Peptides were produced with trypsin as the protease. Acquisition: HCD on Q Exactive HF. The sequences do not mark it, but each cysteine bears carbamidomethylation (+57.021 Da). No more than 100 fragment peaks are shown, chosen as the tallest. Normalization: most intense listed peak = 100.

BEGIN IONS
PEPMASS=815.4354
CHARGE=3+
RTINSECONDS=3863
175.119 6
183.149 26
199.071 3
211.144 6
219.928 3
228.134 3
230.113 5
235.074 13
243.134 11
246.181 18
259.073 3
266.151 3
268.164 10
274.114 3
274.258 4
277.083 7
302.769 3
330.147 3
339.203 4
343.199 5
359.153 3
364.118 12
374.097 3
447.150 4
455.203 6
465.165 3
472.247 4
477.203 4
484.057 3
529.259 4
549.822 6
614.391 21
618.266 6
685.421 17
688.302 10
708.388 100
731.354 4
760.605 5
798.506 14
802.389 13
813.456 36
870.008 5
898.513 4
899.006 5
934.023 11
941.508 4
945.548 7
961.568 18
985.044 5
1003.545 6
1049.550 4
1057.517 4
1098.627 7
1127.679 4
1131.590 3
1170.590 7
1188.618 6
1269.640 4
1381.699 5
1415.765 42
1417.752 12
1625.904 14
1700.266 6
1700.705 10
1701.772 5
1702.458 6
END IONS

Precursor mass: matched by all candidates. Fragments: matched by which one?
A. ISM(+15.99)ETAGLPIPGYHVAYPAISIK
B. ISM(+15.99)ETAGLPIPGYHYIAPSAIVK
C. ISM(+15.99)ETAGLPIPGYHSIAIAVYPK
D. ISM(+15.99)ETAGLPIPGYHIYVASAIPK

B

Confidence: high, 99%
Identified fragments: 246.181 is y2 | 614.391 is y6 | 685.421 is y7 | 798.506 is y8 | 961.568 is y9 | 1098.627 is y10 | 549.822 is y10 2+ | 1415.765 is y13 | 708.388 is y13 2+ | 1625.904 is y15 | 813.456 is y15 2+ | 870.008 is y16 2+ | 898.513 is y17 2+ | 934.023 is y18 2+ | 477.203 is b4 | 330.147 is b3-H2O | 688.302 is b7-H2O | 183.149 is int. LP-CO | 211.144 is int. LP | 230.113 is int. TAG | 235.074 is int. SM(+15.99) | 259.073 is int. M(+15.99)E-H2O | 268.164 is int. GLP | 277.083 is int. M(+15.99)E | 339.203 is int. AGLP | 343.199 is int. TAGL | 364.118 is int. SM(+15.99)E | 455.203 is int. PGYH | 465.165 is int. SM(+15.99)ET | 618.266 is int. PGYHY | 731.354 is int. PGYHYI